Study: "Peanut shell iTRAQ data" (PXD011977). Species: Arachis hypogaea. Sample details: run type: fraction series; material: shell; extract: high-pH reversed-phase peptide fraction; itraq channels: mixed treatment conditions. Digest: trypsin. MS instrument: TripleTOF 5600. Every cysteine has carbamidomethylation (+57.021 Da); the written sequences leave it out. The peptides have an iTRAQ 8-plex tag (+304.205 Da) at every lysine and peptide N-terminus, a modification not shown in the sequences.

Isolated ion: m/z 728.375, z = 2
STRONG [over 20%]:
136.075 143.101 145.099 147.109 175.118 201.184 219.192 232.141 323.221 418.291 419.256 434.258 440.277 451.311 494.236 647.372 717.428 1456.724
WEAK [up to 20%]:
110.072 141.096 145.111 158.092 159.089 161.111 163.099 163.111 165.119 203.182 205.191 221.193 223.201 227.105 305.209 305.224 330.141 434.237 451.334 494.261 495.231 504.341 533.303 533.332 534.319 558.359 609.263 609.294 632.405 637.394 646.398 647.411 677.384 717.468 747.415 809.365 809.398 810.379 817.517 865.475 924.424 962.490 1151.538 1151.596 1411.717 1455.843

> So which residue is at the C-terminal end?
It is arginine (R).

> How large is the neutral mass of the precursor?
Result 1454.735 Da; calc: (m/z − 1.00728) × 2.

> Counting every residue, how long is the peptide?
Number of residues: 10.

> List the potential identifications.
{"NLDSLN(deam)FDGR": "99%"}

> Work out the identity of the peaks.
  175.12 y1
  232.14 y2
  494.24 y4
  609.26 y5
  809.37 y7
  924.42 y8
  419.26 b1
  647.37 b3
  158.09 y1-NH3
  330.14 y3-NH3
  504.34 a2

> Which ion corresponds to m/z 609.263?
Peak m/z 609.263 -> y5: the last 5 residues (NFDGR), charge 1+.